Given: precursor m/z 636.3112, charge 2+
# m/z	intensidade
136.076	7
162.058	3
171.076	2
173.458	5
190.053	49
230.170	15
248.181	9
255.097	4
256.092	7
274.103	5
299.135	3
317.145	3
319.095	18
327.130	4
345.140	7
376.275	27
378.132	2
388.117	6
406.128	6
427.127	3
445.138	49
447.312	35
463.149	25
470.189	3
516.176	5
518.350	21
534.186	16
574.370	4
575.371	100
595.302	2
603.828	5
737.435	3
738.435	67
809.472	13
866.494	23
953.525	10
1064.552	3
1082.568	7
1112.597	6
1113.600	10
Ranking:
1. (ac)-M(ox)ESGAYGAAK(tmt): 99%
Calculated mass: 1270.6066 Da; Matched intensity: 90%; Backbone bonds with an ion: 9 of 9; Protein: Synaptogyrin-2 (SYNGR2, O43760); Residues: 1-10; Observed mass: 1270.608 Da; Order not shown by the fragments: none
Assigned peaks: 136.076 -> immonium Y; 162.058 -> a1; 190.053 -> b1; 230.170 -> whole tag; 255.097 -> b2-CH4SO; 256.092 -> ESG-H2O internal; 274.103 -> ESG internal; 319.095 -> b2; 345.140 -> ESGA internal; 376.275 -> y1; 378.132 -> a3; 388.117 -> b3-H2O; 406.128 -> b3; 445.138 -> b4-H2O; 447.312 -> y2; 463.149 -> b4; 470.189 -> b5-CH4SO; 516.176 -> b5-H2O; 518.350 -> y3; 534.186 -> b5; 575.371 -> y4; 738.435 -> y5; 809.472 -> y6; 866.494 -> y7; 953.525 -> y8; 1064.552 -> y9-H2O; 1082.568 -> y9

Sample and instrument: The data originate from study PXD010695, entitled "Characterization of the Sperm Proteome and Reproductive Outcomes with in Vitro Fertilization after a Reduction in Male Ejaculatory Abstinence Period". Organism(s): Homo sapiens. Recorded for this sample: material: sperm from semen; clinical group: normal. enzyme=trypsin. The measurements used Orbitrap Fusion as the mass spectrometer and HCD for fragmentation.